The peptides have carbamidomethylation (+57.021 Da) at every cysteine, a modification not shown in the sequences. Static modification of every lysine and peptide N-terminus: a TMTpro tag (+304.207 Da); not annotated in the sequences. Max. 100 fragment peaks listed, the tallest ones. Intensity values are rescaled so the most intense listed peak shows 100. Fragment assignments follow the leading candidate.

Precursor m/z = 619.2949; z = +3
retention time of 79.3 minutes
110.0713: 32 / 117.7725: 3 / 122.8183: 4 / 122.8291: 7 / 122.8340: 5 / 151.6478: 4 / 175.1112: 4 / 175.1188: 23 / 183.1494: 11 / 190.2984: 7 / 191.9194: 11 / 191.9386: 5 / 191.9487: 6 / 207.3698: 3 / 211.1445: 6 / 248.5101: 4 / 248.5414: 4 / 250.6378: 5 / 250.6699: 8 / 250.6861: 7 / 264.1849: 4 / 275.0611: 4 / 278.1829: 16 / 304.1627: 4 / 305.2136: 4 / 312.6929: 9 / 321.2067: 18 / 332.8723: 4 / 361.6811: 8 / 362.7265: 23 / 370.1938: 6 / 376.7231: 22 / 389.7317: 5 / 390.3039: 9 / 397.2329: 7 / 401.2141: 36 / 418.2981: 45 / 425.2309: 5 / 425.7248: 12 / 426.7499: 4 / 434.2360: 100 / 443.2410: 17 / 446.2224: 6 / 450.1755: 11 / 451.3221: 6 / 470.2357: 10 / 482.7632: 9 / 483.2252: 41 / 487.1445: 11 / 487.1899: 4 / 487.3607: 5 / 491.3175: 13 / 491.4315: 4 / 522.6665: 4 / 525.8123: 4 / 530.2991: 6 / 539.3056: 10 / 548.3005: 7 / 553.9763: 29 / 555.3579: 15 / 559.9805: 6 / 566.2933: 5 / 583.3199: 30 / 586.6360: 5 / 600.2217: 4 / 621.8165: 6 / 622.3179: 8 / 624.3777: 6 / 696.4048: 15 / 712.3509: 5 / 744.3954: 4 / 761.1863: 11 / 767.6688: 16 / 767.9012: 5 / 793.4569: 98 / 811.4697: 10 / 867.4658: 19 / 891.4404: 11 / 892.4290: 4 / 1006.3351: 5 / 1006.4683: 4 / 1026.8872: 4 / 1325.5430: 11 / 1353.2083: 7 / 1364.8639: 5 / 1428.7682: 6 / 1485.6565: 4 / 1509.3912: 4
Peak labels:
175.1188 y(1) +R
304.1627 y(2) +E
401.2141 y(3) +P
891.4404 y(7)
446.2224 y(7)++
1006.4683 y(8) +D
418.2981 b(1) +L
555.3579 b(2) +H
278.1829 b(2)++
361.6811 b(3)++ +S[Phospho]
483.2252 b(5)++ +QD
470.2357 y(4)-H3PO4
583.3199 y(5)-H3PO4
696.4048 y(6)-H3PO4
793.4569 y(7)-H3PO4
397.2329 y(7)-H3PO4++
624.3777 b(3)-H3PO4
312.6929 b(3)-H3PO4++
376.7231 b(4)-H3PO4++
867.4658 b(5)-H3PO4
434.2360 b(5)-H3PO4++
482.7632 b(6)-H3PO4++
539.3056 b(7)-H3PO4++
390.3039 a(1)
586.6360 prec-H3PO4+++
183.1494 int. PL-CO
211.1445 int. PL
110.0713 imm H
305.2136 whole tag
Rank 1: LHS[Phospho]QDPLLS[Phospho]PER
P(correct): 99%
Modifications: phosphorylation on S3 and phosphorylation on S9; Formula: C68[13C]7H125N19[15N]2O29P2; Calculated mass: 1854.8603 Da; Share of listed intensity explained: 59%; Protein match: Protein shisa-6 (Shisa6, Q3UH99); Position in protein: 426-437; Precursor neutral mass: 1854.863 Da

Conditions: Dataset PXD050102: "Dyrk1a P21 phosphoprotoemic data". Species: Mus musculus. Recorded for this sample: material: whole brain; time: postnatal day 21; extract: phosphopeptide immunoaffinity enrichment. The enzyme used for digestion was trypsin. Acquisition details: instrument Orbitrap Fusion, fragmentation HCD.